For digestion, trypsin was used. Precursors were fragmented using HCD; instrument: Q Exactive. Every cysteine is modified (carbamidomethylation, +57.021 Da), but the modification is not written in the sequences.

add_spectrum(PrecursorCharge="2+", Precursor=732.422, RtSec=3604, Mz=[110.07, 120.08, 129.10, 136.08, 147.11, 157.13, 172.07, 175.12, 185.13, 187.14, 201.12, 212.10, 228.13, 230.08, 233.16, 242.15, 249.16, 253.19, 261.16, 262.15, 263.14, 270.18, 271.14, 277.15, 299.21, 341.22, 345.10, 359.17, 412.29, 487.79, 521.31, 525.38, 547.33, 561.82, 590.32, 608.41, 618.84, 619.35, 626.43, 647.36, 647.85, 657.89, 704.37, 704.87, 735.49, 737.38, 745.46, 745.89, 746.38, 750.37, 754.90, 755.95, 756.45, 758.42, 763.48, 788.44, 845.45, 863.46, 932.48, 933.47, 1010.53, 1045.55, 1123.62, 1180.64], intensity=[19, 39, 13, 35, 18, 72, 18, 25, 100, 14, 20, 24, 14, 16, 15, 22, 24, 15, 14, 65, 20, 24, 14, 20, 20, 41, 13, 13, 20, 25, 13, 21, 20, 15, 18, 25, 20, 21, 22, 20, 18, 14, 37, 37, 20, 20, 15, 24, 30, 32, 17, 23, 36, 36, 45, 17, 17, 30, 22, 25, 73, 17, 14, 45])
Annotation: 147.11 [y1 +K] | 521.31 [y4 +QFV] | 750.37 [y6 +ND] | 863.46 [y7 +L] | 1010.53 [y8 +F] | 1123.62 [y9 +I] | 1180.64 [y10 +G] | 185.13 [b2 +AL] | 341.22 [b4 +VG] | 129.10 [y1-H2O] | 845.45 [y7-H2O] | 157.13 [a2] | 270.18 [internal LVG] | 120.08 [F immonium]
Match: ALVGIFLNDQFVK
Posterior probability: 0.90
Mods: none | Chemical formula: C70H110N16O18 | Monoisotopic mass: 1462.8184 Da | Explained intensity: 32% | Bonds covered: 8 of 12 | Residues the ladder does not order: A1-L2, N8-D9, Q10-V12